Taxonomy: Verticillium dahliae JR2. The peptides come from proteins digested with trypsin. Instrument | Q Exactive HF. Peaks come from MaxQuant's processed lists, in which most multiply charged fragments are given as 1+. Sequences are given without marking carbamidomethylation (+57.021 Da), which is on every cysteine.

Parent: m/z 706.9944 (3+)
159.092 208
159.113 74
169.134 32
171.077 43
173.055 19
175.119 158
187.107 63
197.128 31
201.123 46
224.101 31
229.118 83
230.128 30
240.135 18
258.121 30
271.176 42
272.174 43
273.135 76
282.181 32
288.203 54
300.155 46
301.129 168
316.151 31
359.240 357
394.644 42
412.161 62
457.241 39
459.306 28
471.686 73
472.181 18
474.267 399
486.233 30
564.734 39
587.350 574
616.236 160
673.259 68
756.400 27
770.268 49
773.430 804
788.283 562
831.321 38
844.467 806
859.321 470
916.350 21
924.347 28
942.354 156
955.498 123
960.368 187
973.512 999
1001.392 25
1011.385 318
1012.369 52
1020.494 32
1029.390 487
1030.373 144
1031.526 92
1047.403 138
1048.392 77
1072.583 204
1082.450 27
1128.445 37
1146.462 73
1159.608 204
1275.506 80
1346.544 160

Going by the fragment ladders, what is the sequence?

The precursor m/z of 706.9944 at charge 3+ translates to a neutral mass of 2117.961 Da.

y series, read from the C-terminus, beginning at water plus a proton (19.018):
y1 175.119: +156.101 = R
y2 288.203: +113.084 = L/I
y3 359.240: +71.037 = A
y4 474.267: +115.027 = D
y5 587.350: +113.083 = L/I
y6 773.430: +186.080 = W
y7 844.467: +71.037 = A
y8 973.512: +129.045 = E
y9 1072.583: +99.071 = V
y10 1159.608: +87.025 = S
Last y ion to whole peptide (MH+): 959.36 = residues left unassigned

b ladder from the N-terminus, baseline proton = 1.007:
b2 301.129: +300.122 = a mass that would fit H + Y, or N + W
b(n) 616.236: +315.107 = a mass that would fit E + W
b(n) 673.259: +57.023 = G
b(n) 788.283: +115.024 = D
b(n) 859.321: +71.038 = A
b(n) 960.368: +101.047 = T
b(n) 1047.403: +87.035 = S
b(n) 1146.462: +99.059 = V
b(n) 1275.506: +129.044 = E
b(n) 1346.544: +71.038 = A

The steps fix <gap 300.122><gap 315.107>GDATSVEAWLDALR, where a mass stands for residues that they leave open. L is written for L/I.

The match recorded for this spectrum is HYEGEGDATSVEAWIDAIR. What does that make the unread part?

HY accounts for the 300.122 gap (calc. 300.122).
EGE accounts for the 315.107 gap (calc. 315.107).
Calculated mass 2117.965 Da; observed 2117.961 Da.

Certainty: firm
Peak assignments: 159.092 immonium W | 159.113 internal-SV-CO | 173.055 internal-GD | 175.119 y(1)+ | 187.107 internal-SV | 201.123 internal-VE-CO | 229.118 internal-VE | 230.128 internal-AW-CO | 258.121 internal-AW | 271.176 y(2)-NH3+ | 273.135 a(2)+ | 288.203 y(2)+ | 300.155 internal-VEA | 301.129 b(2)+ | 316.151 internal-SVE | 359.240 y(3)+ | 394.644 b(7)++ | 412.161 b(3)-H2O+ | 457.241 y(4)-NH3+ | 471.686 b(9)-H2O++ | 474.267 y(4)+ | 486.233 internal-VEAW | 564.734 b(11)-H2O++ | 587.350 y(5)+ | 616.236 b(5)+ | 673.259 b(6)+ | 756.400 y(6)-NH3+ | 770.268 b(7)-H2O+ | 773.430 y(6)+ | 788.283 b(7)+ | 831.321 a(8)+ | 844.467 y(7)+ | 859.321 b(8)+ | 942.354 b(9)-H2O+ | 955.498 y(8)-H2O+ | 960.368 b(9)+ | 973.512 y(8)+ | 1029.390 b(10)-H2O+ | 1047.403 b(10)+ | 1072.583 y(9)+ | 1146.462 b(11)+ | 1159.608 y(10)+ | 1275.506 b(12)+ | 1346.544 b(13)+